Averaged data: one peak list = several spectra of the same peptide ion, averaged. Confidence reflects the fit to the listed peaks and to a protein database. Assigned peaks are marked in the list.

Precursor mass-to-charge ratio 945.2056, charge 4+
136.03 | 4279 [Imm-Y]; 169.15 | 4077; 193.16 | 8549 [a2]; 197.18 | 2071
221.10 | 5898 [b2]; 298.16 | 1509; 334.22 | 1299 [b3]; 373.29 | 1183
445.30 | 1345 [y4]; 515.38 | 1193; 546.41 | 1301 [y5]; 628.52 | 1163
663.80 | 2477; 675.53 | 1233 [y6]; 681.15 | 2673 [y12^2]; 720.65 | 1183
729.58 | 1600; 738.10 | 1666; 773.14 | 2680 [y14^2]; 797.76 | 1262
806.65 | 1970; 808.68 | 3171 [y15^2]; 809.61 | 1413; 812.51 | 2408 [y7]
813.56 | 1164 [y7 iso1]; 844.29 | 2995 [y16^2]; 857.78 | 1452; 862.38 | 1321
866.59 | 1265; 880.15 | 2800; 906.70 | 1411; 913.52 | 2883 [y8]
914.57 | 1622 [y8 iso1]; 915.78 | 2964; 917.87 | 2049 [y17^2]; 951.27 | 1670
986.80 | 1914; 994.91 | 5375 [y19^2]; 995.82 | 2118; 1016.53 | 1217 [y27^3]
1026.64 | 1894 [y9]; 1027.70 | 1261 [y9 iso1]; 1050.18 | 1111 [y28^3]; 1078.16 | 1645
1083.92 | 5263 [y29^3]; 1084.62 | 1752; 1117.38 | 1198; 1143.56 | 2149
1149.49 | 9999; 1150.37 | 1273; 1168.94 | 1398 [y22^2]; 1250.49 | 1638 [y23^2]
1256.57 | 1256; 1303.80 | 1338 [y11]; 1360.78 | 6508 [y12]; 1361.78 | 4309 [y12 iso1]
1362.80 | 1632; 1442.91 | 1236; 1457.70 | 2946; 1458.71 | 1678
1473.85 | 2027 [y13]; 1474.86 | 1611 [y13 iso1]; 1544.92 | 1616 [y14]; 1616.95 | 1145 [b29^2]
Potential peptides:
- GYLPVTTYSC[+57.0215]HYFSNPGFAAAIGNYLTHETAQVK (prob. 99%)
Modified residues: carbamidomethylation on C10
Molecular formula: C173H249N43O51S
Monoisotopic mass: 3776.7933 Da
Share of listed intensity explained: 56%
Bonds covered: 21 of 33
Residues whose order the peaks leave open: G1-Y2, P4-V5, Y8-H11, F13-N15, P16-G17, N24-Y25, A31-K34

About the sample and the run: This sample is of Zea mays origin. The technique used to fragment the peptides was HCD. Fragments were measured at unit resolution, so match them within 0.5 m/z.